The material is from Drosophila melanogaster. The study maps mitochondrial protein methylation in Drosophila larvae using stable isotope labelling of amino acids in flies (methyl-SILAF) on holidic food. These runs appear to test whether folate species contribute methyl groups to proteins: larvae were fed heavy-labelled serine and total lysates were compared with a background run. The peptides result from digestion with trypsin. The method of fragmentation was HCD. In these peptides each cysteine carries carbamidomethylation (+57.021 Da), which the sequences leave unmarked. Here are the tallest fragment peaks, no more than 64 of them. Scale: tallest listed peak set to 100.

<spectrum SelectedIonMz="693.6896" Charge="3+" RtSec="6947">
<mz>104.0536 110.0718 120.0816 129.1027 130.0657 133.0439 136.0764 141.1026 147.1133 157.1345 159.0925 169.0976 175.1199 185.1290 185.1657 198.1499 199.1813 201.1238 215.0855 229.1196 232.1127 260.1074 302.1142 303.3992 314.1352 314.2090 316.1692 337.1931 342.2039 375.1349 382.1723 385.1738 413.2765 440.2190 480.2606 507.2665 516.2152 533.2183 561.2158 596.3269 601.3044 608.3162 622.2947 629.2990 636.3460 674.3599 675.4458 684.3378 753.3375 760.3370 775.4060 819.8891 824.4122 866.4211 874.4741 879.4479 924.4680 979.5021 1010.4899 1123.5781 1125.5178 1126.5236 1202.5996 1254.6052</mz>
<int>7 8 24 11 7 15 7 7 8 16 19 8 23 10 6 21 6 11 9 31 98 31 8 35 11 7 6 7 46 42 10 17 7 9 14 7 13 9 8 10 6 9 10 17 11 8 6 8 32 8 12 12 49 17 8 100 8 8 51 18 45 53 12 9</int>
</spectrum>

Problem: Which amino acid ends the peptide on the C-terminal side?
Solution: The residue is arginine (R).

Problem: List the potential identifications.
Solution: IDIVPSEAMLMPGEHGQVR
Match confidence: almost certain, 99%

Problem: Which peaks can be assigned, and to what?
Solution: 175.1199 [y1], 596.3269 [y5], 879.4479 [y8], 440.2190 [y8²⁺], 1010.4899 [y9], 1123.5781 [y10], 1254.6052 [y11], 819.8891 [y15²⁺], 229.1196 [b2], 342.2039 [b3], 201.1238 [a2], 314.2090 [a3], 314.1352 [int PSE], 316.1692 [int AML], 385.1738 [int PSEA], 516.2152 [int PSEAM], 629.2990 [int PSEAML], 104.0536 [imm(M)], 110.0718 [imm(H)]
Another precursor seems to contribute: CVDWMGGVGFTR, charge 2, m/z 692.81; its peaks: 260.1074 [b2], 375.1349 [b3], 480.2606 [y4], 561.2158 [b4], 636.3460 [y6], 824.4122 [y8], 1125.5178 [y10]